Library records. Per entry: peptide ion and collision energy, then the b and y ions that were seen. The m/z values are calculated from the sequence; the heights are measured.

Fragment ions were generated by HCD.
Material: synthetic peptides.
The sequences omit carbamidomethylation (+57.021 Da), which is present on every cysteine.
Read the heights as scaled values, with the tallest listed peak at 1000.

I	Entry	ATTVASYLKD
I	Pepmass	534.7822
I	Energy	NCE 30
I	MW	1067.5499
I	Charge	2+
m=134.045 i=60 <y1>
m=173.092 i=290 <b2>
m=262.140 i=390 <y2>
m=274.140 i=80 <b3>
m=373.208 i=60 <b4>
m=375.224 i=140 <y3>
m=398.216 i=30 <y7 2+>
m=538.287 i=80 <y4>
m=625.319 i=310 <y5>
m=696.356 i=1000 <y6>
m=795.425 i=390 <y7>
m=896.472 i=490 <y8>
m=997.520 i=30 <y9>

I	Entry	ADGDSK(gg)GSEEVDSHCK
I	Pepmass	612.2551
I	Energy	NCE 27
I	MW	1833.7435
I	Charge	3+
m=187.071 i=330 <b2>
m=244.093 i=80 <b3>
m=266.121 i=60 <y4 2+>
m=307.143 i=150 <y2>
m=323.634 i=50 <y5 2+>
m=359.120 i=80 <b4>
m=373.169 i=120 <y6 2+>
m=437.690 i=60 <y7 2+>
m=444.202 i=70 <y3>
m=446.152 i=30 <b5>
m=481.197 i=30 <b9 2+>
m=502.211 i=60 <y8 2+>
m=531.234 i=290 <y4>
m=545.718 i=150 <b10 2+>
m=574.238 i=490 <y10 2+>
m=646.261 i=530 <y5>
m=688.290 i=60 <b6>
m=695.307 i=180 <y11 2+>
m=696.281 i=20 <b13 2+>
m=738.823 i=450 <y12 2+>
m=745.330 i=330 <y6>
m=796.336 i=200 <y13 2+>
m=824.847 i=1000 <y14 2+>
m=832.343 i=40 <b8>
m=844.826 i=30 <b15 2+>
m=874.372 i=170 <y7>
m=882.360 i=350 <y15 2+>
m=961.386 i=70 <b9>
m=1003.415 i=80 <y8>
m=1090.428 i=180 <b10>
m=1147.468 i=130 <y10>
m=1189.497 i=30 <b11>

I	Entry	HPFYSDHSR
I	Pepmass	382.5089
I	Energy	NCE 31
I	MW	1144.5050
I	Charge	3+
m=175.119 i=360 <y1>
m=200.109 i=270 <y3 2+>
m=235.119 i=390 <b2>
m=257.622 i=40 <y4 2+>
m=262.151 i=540 <y2>
m=301.138 i=70 <y5 2+>
m=374.158 i=20 <b6 2+>
m=382.187 i=230 <b3>
m=382.670 i=140 <y6 2+>
m=399.210 i=1000 <y3>
m=456.204 i=70 <y7 2+>
m=486.204 i=20 <b8 2+>
m=504.730 i=110 <y8 2+>
m=514.237 i=220 <y4>
m=545.251 i=50 <b4>
m=601.269 i=700 <y5>
m=632.283 i=10 <b5>
m=747.310 i=100 <b6>
m=764.332 i=930 <y6>
m=911.401 i=560 <y7>

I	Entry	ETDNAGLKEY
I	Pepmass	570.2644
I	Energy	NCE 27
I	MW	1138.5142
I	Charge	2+
m=182.081 i=870 <y1>
m=231.098 i=190 <b2>
m=311.124 i=130 <y2>
m=346.124 i=40 <b3>
m=439.219 i=940 <y3>
m=455.219 i=10 <y8 2+>
m=460.167 i=50 <b4>
m=479.727 i=30 <b9 2+>
m=505.743 i=40 <y9 2+>
m=531.205 i=140 <b5>
m=552.303 i=180 <y4>
m=588.226 i=30 <b6>
m=609.324 i=1000 <y5>
m=680.361 i=400 <y6>
m=701.310 i=50 <b7>
m=794.404 i=200 <y7>
m=829.405 i=30 <b8>
m=909.431 i=360 <y8>
m=958.448 i=120 <b9>
m=1010.479 i=60 <y9>

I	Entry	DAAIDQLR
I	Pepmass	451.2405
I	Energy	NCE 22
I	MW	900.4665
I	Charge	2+
m=175.119 i=40 <y1>
m=187.071 i=690 <b2>
m=258.108 i=680 <b3>
m=288.203 i=40 <y2>
m=322.690 i=80 <y5 2+>
m=358.208 i=190 <y6 2+>
m=371.193 i=100 <b4>
m=393.727 i=20 <y7 2+>
m=416.262 i=110 <y3>
m=531.289 i=1000 <y4>
m=644.373 i=730 <y5>
m=715.410 i=630 <y6>

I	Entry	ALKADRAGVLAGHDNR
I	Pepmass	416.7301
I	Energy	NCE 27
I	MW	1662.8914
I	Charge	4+
m=175.119 i=20 <y1>
m=185.128 i=70 <b2>
m=271.128 i=150 <y4 2+>
m=289.162 i=210 <y2>
m=299.638 i=90 <y5 2+>
m=328.198 i=10 <b6 2+>
m=335.157 i=70 <y6 2+>
m=389.211 i=40 <y11 3+>
m=391.699 i=50 <y7 2+>
m=404.189 i=150 <y3>
m=420.911 i=20 <b13 3+>
m=427.553 i=40 <y12 3+>
m=441.761 i=70 <b9 2+>
m=451.232 i=480 <y13 3+>
m=459.253 i=50 <b14 3+>
m=493.931 i=1000 <y14 3+>
m=498.303 i=50 <b10 2+>
m=531.625 i=90 <y15 3+>
m=541.248 i=50 <y4>
m=562.333 i=40 <b12 2+>
m=583.313 i=10 <y11 2+>
m=598.269 i=130 <y5>
m=640.826 i=20 <y12 2+>
m=669.306 i=100 <y6>
m=676.345 i=100 <y13 2+>
m=782.390 i=10 <y7>
m=882.516 i=20 <b9>

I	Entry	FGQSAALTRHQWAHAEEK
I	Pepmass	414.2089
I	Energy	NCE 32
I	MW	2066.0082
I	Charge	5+
m=147.113 i=958 <y1>
m=205.097 i=447 <b2>
m=276.155 i=873 <y2>
m=307.151 i=383 <y5 2+>
m=333.156 i=564 <b3>
m=342.669 i=96 <y6 2+>
m=405.198 i=309 <y3>
m=420.188 i=564 <b4>
m=464.897 i=511 <y11 3+>
m=476.235 i=1000 <y4>
m=491.225 i=372 <b5>
m=502.592 i=521 <y12 3+>
m=526.271 i=532 <y13 3+>
m=568.268 i=128 <y9 2+>
m=613.294 i=819 <y5>
m=646.318 i=128 <y10 2+>
m=684.331 i=745 <y6>
m=696.842 i=819 <y11 2+>
m=753.384 i=511 <y12 2+>
m=788.903 i=532 <y13 2+>
m=870.410 i=372 <y7>

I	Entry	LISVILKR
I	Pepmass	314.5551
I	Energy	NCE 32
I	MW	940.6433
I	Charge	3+
m=175.119 i=610 <y1>
m=227.175 i=60 <b2>
m=265.195 i=110 <y4 2+>
m=303.214 i=250 <y2>
m=314.729 i=40 <y5 2+>
m=358.245 i=60 <y6 2+>
m=416.298 i=660 <y3>
m=529.382 i=1000 <y4>
m=628.450 i=240 <y5>
m=715.482 i=580 <y6>

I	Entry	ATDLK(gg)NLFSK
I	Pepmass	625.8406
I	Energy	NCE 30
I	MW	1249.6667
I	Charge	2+
m=147.113 i=280 <y1>
m=173.092 i=430 <b2>
m=234.145 i=780 <y2>
m=288.119 i=540 <b3>
m=381.213 i=560 <y3>
m=401.203 i=100 <b4>
m=425.743 i=80 <y6 2+>
m=482.285 i=380 <y7 2+>
m=494.297 i=260 <y4>
m=539.798 i=540 <y8 2+>
m=590.322 i=380 <y9 2+>
m=608.340 i=870 <y5>
m=643.341 i=160 <b5>
m=757.384 i=70 <b6>
m=850.478 i=1000 <y6>
m=870.468 i=110 <b7>
m=963.562 i=390 <y7>
m=1017.536 i=160 <b8>
m=1078.589 i=830 <y8>
m=1179.637 i=30 <y9>